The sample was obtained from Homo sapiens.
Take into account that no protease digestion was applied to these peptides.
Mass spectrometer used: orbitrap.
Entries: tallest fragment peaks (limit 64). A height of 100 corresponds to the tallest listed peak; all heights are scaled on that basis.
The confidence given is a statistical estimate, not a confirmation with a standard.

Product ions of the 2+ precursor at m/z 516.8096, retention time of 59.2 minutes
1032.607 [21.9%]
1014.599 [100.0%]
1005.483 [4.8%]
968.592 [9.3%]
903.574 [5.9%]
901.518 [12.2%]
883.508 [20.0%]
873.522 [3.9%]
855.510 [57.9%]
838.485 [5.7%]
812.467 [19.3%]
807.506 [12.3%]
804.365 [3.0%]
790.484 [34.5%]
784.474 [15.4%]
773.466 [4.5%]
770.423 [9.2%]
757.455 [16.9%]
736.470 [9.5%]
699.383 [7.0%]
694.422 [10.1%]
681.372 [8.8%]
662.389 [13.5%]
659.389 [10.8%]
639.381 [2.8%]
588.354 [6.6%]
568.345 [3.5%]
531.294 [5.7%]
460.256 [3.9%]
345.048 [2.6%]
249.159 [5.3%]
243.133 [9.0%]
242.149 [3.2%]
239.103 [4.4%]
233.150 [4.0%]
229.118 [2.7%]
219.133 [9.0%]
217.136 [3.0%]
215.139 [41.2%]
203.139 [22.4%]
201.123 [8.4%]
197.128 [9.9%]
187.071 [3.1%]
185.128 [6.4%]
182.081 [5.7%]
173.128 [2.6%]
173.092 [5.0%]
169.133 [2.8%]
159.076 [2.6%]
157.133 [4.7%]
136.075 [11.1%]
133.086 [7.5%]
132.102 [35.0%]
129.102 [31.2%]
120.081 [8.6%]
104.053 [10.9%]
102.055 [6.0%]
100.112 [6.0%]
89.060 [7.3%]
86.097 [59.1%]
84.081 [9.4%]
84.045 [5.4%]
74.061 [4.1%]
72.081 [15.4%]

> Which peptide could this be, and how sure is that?
EIKSKMLAL, 99%

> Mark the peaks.
y1 132.10, y2 203.14, y6 662.39, y7 790.48, y8 903.57, b2 243.13, b8 901.52, y2-H2O 185.13, b5-H2O 568.35, b6-H2O 699.38, b7-H2O 812.47, b8-H2O 883.51, a1 102.06, a2 215.14, a8 873.52, prec 1032.61, internal SKML 460.26, immonium E-H2O 84.05, immonium K-NH3 84.08, immonium L/I 86.10, immonium M 104.05